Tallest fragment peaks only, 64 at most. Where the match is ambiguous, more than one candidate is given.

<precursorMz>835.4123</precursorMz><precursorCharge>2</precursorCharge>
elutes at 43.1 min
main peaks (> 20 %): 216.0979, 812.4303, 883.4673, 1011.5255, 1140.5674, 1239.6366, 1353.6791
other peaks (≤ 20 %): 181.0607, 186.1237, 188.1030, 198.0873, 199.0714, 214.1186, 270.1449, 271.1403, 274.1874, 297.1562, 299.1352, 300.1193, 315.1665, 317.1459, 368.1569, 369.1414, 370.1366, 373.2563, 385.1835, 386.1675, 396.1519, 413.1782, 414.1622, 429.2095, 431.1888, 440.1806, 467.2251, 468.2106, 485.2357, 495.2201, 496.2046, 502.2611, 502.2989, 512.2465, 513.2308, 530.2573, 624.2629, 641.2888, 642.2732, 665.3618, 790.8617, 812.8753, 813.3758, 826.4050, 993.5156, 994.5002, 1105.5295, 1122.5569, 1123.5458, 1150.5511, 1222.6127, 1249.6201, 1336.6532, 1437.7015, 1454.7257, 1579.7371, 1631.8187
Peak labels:
274.1874: y2+ +VR
373.2563: y3+ +V
502.2989: y4+ +E
665.3618: y5+ +Y
812.4303: y6+ +F
883.4673: y7+ +A
1011.5255: y8+ +Q
1140.5674: y9+ +E
1239.6366: y10+ +V
1353.6791: y11+ +N
1454.7257: y12+ +T
216.0979: b2+ +TN
317.1459: b3+ +T
431.1888: b4+ +N
530.2573: b5+ +V
993.5156: y8-H2O+
994.5002: y8-NH3+
1122.5569: y9-H2O+
1123.5458: y9-NH3+
1222.6127: y10-NH3+
1336.6532: y11-NH3+
1437.7015: y12-NH3+
198.0873: b2-H2O+
199.0714: b2-NH3+
299.1352: b3-H2O+
300.1193: b3-NH3+
413.1782: b4-H2O+
414.1622: b4-NH3+
512.2465: b5-H2O+
513.2308: b5-NH3+
641.2888: b6-H2O+
642.2732: b6-NH3+
188.1030: a2+
502.2611: a5+
826.4050: precursor-H2O++
186.1237: int(NV-CO)
214.1186: int(NV)
297.1562: int(TNV-H2O)
315.1665: int(TNV)
429.2095: int(NTNV)
440.1806: int(FYE)
Ranking:
- TNTNVEQAFYEVVR 99%
Modifications: none
Molecular formula: C73H112N20O25
Error: -0.4 ppm
Cleavages seen: 11 of 13
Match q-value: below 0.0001
Source protein: Ras-like protein (CTHT_0039070, G0S3W0)
Position in protein: 154-167
Order taken from the database: T1-N2, V13-R14

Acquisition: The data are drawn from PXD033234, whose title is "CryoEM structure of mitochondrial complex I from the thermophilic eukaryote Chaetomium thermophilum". The specimen is from Thermochaetoides thermophila. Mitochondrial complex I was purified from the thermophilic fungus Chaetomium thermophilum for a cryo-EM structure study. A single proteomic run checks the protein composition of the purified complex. Experimental condition: material: purified mitochondrial complex I. The digesting enzyme was trypsin. Which instrument and fragmentation? Orbitrap Fusion Lumos and HCD.